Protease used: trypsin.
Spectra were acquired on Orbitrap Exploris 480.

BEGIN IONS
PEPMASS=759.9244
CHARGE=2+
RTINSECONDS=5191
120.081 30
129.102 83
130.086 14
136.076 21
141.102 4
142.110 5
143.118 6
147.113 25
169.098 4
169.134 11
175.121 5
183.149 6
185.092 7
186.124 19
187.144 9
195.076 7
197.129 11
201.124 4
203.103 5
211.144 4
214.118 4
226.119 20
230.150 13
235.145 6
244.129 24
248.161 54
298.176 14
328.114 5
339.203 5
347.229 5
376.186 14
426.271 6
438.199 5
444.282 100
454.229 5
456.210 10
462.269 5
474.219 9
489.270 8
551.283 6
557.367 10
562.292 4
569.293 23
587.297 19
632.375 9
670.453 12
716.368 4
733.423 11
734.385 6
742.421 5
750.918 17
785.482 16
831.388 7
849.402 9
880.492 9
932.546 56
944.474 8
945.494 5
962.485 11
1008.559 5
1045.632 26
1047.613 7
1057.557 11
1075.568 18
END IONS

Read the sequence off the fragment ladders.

With m/z 759.9244 and charge 2+, the precursor has a neutral mass of 1517.834 Da.

The y ions, taken from the C-terminus, build up from water plus a proton (19.018):
y1 147.113: +128.095 = K
y2 248.161: +101.048 = T
y3 347.229: +99.068 = V
y4 444.282: +97.053 = P
y5 557.367: +113.085 = L/I
y6 670.453: +113.086 = L/I
y7 785.482: +115.029 = D
y8 932.546: +147.064 = F
y9 1045.632: +113.086 = L/I
Delta mass, final y ion to intact peptide (MH+): 473.21 = an unassigned stretch

Stepping through the b ions from the N-terminus, beginning from a proton (1.007):
b(n) 474.219: +473.212 = an unassigned stretch
b(n) 849.402: +375.183 = an unassigned stretch
b(n) 962.485: +113.083 = L/I
b(n) 1075.568: +113.083 = L/I

These steps get as far as <473.212>LFDLLPVTK, leaving the gaps open. Each L may be isoleucine.

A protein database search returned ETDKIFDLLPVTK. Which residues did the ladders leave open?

Gap 473.212 -> ETDK (473.212)
The whole peptide comes to 1517.834 Da, against 1517.834 measured.

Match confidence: 0.99
Identified fragments:
147.11 → y(1)
248.16 → y(2)
347.23 → y(3)
444.28 → y(4)
557.37 → y(5)
670.45 → y(6)
785.48 → y(7)
932.55 → y(8)
1045.63 → y(9)
474.22 → b(4)
849.40 → b(7)
962.49 → b(8)
1075.57 → b(9)
129.10 → y(1)-H2O
130.09 → y(1)-NH3
230.15 → y(2)-H2O
426.27 → y(4)-H2O
328.11 → b(3)-H2O
456.21 → b(4)-H2O
569.29 → b(5)-H2O
716.37 → b(6)-H2O
831.39 → b(7)-H2O
944.47 → b(8)-H2O
1057.56 → b(9)-H2O
203.10 → a(2)
750.92 → prec-H2O^2+
169.13 → internal PV-CO
183.15 → internal LP-CO
197.13 → internal PV
201.12 → internal VT
211.14 → internal LP
244.13 → internal DK
298.18 → internal PVT
376.19 → internal IFD
489.27 → internal IFDL
120.08 → imm(F)